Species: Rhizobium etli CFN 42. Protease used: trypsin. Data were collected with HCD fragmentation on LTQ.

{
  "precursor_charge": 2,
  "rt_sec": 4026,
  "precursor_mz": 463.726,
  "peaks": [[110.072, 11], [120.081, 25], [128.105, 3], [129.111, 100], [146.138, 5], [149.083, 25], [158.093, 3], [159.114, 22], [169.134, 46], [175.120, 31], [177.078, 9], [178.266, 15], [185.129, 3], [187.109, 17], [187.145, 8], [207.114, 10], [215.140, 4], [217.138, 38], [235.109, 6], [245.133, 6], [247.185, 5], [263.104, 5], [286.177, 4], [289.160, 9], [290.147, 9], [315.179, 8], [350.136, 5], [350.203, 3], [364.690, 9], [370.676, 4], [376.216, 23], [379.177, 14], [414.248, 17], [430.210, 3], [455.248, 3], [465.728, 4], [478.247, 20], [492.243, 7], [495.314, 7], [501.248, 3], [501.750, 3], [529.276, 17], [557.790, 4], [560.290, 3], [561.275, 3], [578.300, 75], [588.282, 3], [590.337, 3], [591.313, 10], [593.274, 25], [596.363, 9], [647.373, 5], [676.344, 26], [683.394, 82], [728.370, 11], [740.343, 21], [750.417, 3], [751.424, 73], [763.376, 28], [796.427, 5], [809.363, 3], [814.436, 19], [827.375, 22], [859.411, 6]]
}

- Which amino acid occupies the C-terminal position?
  R, that is, arginine.

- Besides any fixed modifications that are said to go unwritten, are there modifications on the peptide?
  Yes, this peptide carries oxidation on M7.

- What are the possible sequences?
    VSFDVGM(+15.99)R, probability 0.99

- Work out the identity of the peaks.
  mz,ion
175.120,y1
763.376,y7-CH4SO
676.344,y6-CH4SO
593.274,y5
120.081,F immonium
827.375,y7
159.114,a2
740.343,y6
478.247,y4
187.109,b2
414.248,y4-CH4SO
529.276,y5-CH4SO
379.177,y3
315.179,y3-CH4SO
350.136,internal SFD
370.676,y6++
809.363,y7-H2O
158.093,y1-NH3

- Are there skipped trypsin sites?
  None present.